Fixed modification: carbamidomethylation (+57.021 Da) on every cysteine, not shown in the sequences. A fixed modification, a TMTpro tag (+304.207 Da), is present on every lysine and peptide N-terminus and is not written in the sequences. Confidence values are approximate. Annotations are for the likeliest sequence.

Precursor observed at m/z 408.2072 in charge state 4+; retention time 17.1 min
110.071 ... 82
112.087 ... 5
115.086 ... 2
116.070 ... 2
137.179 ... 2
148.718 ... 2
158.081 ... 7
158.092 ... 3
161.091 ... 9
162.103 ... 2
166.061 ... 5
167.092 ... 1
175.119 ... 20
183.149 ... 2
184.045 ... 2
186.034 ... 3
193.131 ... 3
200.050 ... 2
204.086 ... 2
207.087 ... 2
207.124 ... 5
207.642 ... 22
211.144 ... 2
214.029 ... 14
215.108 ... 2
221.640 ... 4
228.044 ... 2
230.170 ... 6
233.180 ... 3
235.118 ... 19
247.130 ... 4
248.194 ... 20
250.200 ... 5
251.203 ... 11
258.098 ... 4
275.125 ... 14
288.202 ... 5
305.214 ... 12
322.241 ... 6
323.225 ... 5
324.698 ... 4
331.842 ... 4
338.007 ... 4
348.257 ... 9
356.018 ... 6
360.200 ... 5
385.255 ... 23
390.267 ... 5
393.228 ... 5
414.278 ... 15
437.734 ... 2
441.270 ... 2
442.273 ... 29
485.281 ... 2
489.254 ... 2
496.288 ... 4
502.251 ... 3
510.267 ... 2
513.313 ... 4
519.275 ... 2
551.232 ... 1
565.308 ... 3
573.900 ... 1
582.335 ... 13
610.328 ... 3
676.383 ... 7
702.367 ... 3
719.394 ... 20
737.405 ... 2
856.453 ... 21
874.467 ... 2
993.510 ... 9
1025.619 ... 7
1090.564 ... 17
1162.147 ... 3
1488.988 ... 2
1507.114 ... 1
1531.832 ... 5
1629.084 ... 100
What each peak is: 175.119 -> y1 +R, 288.202 -> y2 +L, 385.255 -> y3 +P, 193.131 -> y3^2, 513.313 -> y4 +Q, 442.273 -> b1 +H, 221.640 -> b1^2, 676.383 -> b3 +PH, 158.092 -> y1-NH3, 496.288 -> y4-NH3, 582.335 -> y5-H3PO4, 719.394 -> y6-H3PO4, 360.200 -> y6-H3PO4^2, 856.453 -> y7-H3PO4, 993.510 -> y8-H3PO4, 1090.564 -> y9-H3PO4, 510.267 -> b6-H3PO4^2, 414.278 -> a1, 183.149 -> int(PL-CO), 207.124 -> int(PH-CO), 211.144 -> int(PL), 235.118 -> int(PH), 247.130 -> int(HH-CO), 275.125 -> int(HH), 110.071 -> immonium H, 112.087 -> immonium R-NH3, 305.214 -> intact tag
Likeliest peptide: HPHHHS(+79.97)QPLR
Confidence in the match: near certain
Calculated mass: 1628.8010 Da | Explained intensity: 52% | Backbone bonds with an ion: 6 of 9 | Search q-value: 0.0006

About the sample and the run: The analysed material came from Rattus norvegicus. The sample: material: hippocampus; time: aged (70 weeks old at start); extract: phosphopeptide enrichment; tmt mix: ethanol gavage and water gavage rats; fraction: 4. The enzyme used for digestion was trypsin. What were the spectra measured on? Q Exactive HF.